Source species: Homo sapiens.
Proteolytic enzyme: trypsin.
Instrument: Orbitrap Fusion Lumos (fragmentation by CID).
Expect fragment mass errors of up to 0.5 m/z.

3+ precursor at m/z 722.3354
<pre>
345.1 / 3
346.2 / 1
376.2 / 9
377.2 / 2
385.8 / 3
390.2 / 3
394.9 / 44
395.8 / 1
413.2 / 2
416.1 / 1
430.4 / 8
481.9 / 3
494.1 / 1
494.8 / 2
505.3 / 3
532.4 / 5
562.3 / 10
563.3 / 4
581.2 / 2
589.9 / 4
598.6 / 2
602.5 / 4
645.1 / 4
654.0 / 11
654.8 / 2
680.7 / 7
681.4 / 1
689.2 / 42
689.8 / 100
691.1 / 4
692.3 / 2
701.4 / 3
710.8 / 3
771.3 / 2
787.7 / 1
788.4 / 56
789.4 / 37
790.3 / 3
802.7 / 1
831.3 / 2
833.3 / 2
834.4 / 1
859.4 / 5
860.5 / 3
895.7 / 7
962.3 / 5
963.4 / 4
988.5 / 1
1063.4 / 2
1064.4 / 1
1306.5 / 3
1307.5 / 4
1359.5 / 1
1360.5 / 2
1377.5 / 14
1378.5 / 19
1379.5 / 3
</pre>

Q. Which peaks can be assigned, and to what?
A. 689.8 -> b10(2+), 788.4 -> y5, 394.9 -> y5(2+), 789.4 -> y5 iso1, 1377.5 -> b10, 654.0 -> b9(2+), 562.3 -> y3, 376.2 -> y1, 430.4 -> y6(2+), 962.3 -> b6, 859.4 -> y6, 532.4 -> b7(2+), 589.9 -> b8(2+), 563.3 -> y3 iso1, 602.5 -> y9(2+), 860.5 -> y6 iso1, 1306.5 -> b9, 390.2 -> b1, 505.3 -> y2, 833.3 -> b5, 377.2 -> y1 iso1, 1063.4 -> b7, 834.4 -> b5 iso1, 1064.4 -> b7 iso1

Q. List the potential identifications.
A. {"[TMT6plex]-C[Carbamidomethyl]PC[Carbamidomethyl]DAETDQAPEGEK[TMT6plex]": "very strong, 99%"}

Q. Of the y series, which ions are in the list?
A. y1, y2, y3, y5, y6 and y9.

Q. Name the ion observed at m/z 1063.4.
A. It is b7 at m/z 1063.4: the first 7 residues (CPCDAET), charge 1+.